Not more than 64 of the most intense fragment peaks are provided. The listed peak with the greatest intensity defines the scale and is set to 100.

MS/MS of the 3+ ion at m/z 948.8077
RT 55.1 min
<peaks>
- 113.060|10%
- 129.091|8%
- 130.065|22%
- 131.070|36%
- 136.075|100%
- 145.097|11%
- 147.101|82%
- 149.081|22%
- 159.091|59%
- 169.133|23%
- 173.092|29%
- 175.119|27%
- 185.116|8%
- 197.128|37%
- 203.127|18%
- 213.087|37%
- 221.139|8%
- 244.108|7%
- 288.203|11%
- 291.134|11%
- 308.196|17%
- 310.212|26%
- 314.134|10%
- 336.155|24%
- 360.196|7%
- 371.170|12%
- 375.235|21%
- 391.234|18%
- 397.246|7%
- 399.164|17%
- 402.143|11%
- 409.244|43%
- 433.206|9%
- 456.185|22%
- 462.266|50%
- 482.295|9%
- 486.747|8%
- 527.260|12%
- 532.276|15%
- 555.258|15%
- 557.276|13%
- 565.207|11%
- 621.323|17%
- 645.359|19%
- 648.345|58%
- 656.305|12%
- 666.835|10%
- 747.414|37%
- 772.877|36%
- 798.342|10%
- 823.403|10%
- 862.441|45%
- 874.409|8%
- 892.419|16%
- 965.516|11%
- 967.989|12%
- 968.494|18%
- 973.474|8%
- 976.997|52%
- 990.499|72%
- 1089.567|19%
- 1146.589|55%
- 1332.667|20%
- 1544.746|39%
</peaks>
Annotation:
175.119 y1
288.203 y2
375.235 y3
462.266 y4
648.345 y5
747.414 y6
862.441 y7
990.499 y8
1089.567 y9
1146.589 y10
1332.667 y11
666.835 y11^2+
1544.746 y13
772.877 y13^2+
823.403 y14^2+
976.997 y17^2+
173.092 b2
336.155 b3
433.206 b4
532.276 b5
645.359 b6
892.419 b8
973.474 y8-NH3
486.747 y8-H2O^2+
967.989 y17-H2O^2+
874.409 b8-H2O
145.097 a2
169.133 PV-CO internal
197.128 PV internal
213.087 PD internal
244.108 WG internal
308.196 PPL internal
310.212 PVI internal
314.134 TPD internal
397.246 PVIS internal
399.164 PDW internal
409.244 PPLT internal
456.185 PDWG internal
555.258 PDWGV internal
557.276 PVISC[+57.0215] internal
621.323 PPLTPD internal
136.075 immonium Y
159.091 immonium W
968.494 y17-H2O^2+ 13C
Putative IDs:
* TAYPVISC[+57.0215]PPLTPDWGVQDVWSSLR (99%)
Mods: carbamidomethylation on C8; Chemical formula: C130H194N32O38S; Calculated mass: 2843.3953 Da; Explained intensity: 78%; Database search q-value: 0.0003; Protein match: Bifunctional phosphoribosylaminoimidazole carboxylase/phosphoribosylaminoimidazole succinocarboxamide synthetase (PAICS, P22234); Taxon: Homo sapiens; Cleavage: one end was not made by the enzyme; Residues the ladder does not order: T1-A2, S7-C8, P9-L11, P13-D14

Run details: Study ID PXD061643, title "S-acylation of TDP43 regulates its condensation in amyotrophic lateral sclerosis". Sampled organism(s): Homo sapiens. Conditions of this sample: strain: SH-SY5Y; material: cells; genotype: TurboID-TDP43 C244A mutant; extract: streptavidin pull-down. Proteolysis was carried out with trypsin. Fragment spectra were generated by HCD and measured on Q Exactive.